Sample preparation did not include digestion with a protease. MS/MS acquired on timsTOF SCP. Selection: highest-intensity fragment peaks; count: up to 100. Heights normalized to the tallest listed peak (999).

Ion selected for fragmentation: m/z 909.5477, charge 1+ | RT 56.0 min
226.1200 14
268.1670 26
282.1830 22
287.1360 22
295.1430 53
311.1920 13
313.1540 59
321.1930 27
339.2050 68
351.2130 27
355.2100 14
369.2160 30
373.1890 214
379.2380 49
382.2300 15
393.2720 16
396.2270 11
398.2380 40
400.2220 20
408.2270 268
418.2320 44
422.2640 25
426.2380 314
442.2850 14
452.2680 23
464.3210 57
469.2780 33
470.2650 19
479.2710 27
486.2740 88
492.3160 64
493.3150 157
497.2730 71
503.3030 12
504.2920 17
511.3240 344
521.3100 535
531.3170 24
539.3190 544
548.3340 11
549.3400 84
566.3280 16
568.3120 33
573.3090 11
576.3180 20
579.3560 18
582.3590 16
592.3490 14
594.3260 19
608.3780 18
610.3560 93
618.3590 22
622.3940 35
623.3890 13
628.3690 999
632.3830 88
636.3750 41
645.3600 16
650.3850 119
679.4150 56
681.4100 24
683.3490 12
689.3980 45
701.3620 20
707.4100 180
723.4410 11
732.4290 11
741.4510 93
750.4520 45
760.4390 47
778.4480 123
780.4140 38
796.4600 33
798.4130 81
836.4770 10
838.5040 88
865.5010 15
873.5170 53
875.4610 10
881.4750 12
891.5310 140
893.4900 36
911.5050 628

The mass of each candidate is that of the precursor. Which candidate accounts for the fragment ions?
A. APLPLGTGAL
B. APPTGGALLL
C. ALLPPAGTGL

A
Counting the matched b and y ions gives 12 for A, 3 for B and 4 for C.

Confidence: near certain
Assigned peaks: 268.1670 internal PLG, 282.1830 b(3), 287.1360 internal GTGA, 369.2160 internal PLGT, 379.2380 b(4), 400.2220 y(5)-H2O, 418.2320 y(5), 426.2380 internal PLGTG, 464.3210 a(5), 492.3160 b(5), 497.2730 internal PLGTGA, 531.3170 y(6), 549.3400 b(6), 579.3560 internal PLPLGT, 610.3560 y(7)-H2O, 622.3940 a(7), 623.3890 a(7) 13C, 628.3690 y(7), 632.3830 b(7)-H2O, 650.3850 b(7), 679.4150 a(8), 689.3980 b(8)-H2O, 707.4100 b(8), 723.4410 y(8)-H2O, 741.4510 y(8), 750.4520 a(9), 760.4390 b(9)-H2O, 778.4480 b(9), 838.5040 y(9), 891.5310 prec-H2O